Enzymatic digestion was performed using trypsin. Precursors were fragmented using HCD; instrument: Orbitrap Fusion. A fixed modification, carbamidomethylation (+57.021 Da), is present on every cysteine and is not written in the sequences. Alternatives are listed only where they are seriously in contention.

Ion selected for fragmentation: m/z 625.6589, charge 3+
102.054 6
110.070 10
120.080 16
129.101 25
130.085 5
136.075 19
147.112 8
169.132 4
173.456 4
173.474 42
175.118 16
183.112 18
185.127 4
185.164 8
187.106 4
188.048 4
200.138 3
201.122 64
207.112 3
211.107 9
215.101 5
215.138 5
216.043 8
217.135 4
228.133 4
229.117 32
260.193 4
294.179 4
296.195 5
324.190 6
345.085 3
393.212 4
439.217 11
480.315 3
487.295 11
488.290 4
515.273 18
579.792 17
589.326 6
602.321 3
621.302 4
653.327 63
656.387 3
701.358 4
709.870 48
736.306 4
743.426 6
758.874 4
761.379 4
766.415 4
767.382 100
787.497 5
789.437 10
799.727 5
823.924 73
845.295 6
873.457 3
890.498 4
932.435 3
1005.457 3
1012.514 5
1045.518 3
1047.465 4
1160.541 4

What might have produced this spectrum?
EVIDIFEGVRDDQALR [0.99]

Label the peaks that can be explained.
y1 at 175.118, y4 at 487.295, y5 at 602.321, y7 at 873.457, y9++ at 515.273, y10++ at 579.792, y11++ at 653.327, y12++ at 709.870, y13++ at 767.382, y14++ at 823.924, b2 at 229.117, y9-NH3 at 1012.514, y12-NH3++ at 701.358, b2-H2O at 211.107, b3-H2O at 324.190, b4-H2O at 439.217, a1 at 102.054, a2 at 201.122, internal AL at 185.127, immonium F at 120.080

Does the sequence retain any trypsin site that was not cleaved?
1, C-terminal to R10.